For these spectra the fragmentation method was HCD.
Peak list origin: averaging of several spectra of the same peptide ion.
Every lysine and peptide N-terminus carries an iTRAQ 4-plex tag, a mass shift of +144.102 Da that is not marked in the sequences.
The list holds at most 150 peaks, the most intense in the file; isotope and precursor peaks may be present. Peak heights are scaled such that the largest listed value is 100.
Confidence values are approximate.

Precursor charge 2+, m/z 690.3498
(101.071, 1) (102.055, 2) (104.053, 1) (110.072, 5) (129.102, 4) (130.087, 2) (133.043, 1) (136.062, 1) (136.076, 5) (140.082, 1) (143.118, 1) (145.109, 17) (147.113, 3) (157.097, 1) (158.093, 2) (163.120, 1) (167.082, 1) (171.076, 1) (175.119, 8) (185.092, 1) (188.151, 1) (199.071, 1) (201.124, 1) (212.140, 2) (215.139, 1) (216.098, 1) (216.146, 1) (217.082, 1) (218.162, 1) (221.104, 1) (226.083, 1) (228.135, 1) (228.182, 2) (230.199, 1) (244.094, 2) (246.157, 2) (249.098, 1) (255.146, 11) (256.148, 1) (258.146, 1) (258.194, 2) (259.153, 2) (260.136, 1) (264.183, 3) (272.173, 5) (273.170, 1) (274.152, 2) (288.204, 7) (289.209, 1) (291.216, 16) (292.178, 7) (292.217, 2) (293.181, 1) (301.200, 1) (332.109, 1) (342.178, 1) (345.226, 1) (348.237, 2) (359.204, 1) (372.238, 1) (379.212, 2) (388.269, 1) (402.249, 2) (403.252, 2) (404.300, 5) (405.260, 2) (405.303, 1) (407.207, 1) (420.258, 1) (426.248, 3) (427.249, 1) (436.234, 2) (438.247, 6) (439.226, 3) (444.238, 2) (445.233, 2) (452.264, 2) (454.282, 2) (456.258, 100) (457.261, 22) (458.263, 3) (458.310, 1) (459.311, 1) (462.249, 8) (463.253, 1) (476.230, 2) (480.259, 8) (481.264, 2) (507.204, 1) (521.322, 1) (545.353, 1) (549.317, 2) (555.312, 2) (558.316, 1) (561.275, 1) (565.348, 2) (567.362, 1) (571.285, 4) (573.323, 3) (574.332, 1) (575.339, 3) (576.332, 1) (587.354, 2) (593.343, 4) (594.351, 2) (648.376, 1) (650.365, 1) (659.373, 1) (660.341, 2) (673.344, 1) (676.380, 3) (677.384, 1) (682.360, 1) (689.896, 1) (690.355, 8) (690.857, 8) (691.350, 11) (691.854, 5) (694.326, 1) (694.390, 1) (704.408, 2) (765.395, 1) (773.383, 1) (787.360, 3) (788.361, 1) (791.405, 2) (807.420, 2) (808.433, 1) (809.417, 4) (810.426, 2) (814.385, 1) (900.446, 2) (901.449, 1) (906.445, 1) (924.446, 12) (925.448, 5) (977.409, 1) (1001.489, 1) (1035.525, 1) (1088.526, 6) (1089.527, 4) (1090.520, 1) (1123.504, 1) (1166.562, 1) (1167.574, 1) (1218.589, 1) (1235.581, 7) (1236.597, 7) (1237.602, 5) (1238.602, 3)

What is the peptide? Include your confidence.
FSTLTDDPSPR (almost certain)

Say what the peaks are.
y_4 = 456.258; y_4 M+1 = 457.261; cleaved tag = 145.109; b_7 = 924.446; precursor++ M+2 = 691.350; y_2-NH3 = 255.146; b_3-H2O = 462.249; precursor++ M+1 = 690.857; y_1 = 175.119; precursor++ = 690.355; b_3 = 480.259; b_1 = 292.178; y_4-H2O = 438.247; y_10 = 1088.526; precursor++ M+3 = 691.854; b_7 M+1 = 925.448; y_2 = 272.173; b_6 = 809.417; y_5 = 571.285; y_10 M+1 = 1089.527; b_4 = 593.343; a_1 = 264.183; b_5-H2O = 676.380; y_7 = 787.360; y_4 M+2 = 458.263; y_4-NH3 = 439.226; y_8 = 900.446; b_2 = 379.212; a_4 = 565.348; b_6-H2O = 791.405; a_3 = 452.264; b_6 M+1 = 810.426; b_3 M+1 = 481.264; y_1-NH3 = 158.093; b_4 M+1 = 594.351; y_9 = 1001.489; b_3-H2O M+1 = 463.253; b_5 = 694.390; y_3-NH3 = 342.178; y_3 = 359.204; PS-H2O internal = 167.082; y_2-NH3 M+1 = 256.148; PS internal = 185.092; y_10 M+2 = 1090.520; b_5-H2O M+1 = 677.384; b_1 M+1 = 293.181; PS-CO internal = 157.097; TD-H2O internal = 199.071; TL internal = 215.139; TD internal = 217.082; y_8 M+1 = 901.449; y_7 M+1 = 788.361; TDD internal = 332.109

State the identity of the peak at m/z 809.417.
The ion b_6 gives the peak at m/z 809.417; it corresponds to the first 6 residues (FSTLTD), charge 1+.

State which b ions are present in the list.
b1, b2, b3, b4, b5, b6 and b7.

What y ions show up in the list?
y1, y2, y3, y4, y5, y7, y8, y9 and y10.